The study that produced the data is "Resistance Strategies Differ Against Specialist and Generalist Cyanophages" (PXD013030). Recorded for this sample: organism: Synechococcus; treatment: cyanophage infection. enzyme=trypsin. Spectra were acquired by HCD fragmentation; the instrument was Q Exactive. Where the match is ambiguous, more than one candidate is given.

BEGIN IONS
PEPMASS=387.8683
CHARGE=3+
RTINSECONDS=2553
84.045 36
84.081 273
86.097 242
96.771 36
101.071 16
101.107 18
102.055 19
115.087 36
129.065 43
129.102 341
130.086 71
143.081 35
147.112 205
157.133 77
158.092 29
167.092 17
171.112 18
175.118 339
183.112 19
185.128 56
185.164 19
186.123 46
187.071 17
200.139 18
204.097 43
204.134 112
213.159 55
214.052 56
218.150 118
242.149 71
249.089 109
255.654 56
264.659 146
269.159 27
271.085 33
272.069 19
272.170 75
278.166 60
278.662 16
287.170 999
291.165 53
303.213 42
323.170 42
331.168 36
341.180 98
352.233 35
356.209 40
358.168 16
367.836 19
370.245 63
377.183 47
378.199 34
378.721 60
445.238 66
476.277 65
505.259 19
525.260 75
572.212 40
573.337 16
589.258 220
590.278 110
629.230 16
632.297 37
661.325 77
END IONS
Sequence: TM[Oxidation]KPDPK[Carbamidomethyl]GSK 0.75
Neutral mass: 1160.583 Da
Interpreted peaks: K-NH3 immonium = 84.081, K immonium = 101.107, y1-H2O = 129.102, y1-NH3 = 130.086, y1 = 147.112, b2 = 249.089, y5-H2O^2 = 278.166, y5^2 = 287.170, y3 = 291.165, internal-KPD = 341.180, b3 = 377.183, y4 = 476.277, y5 = 573.337, b5 = 589.258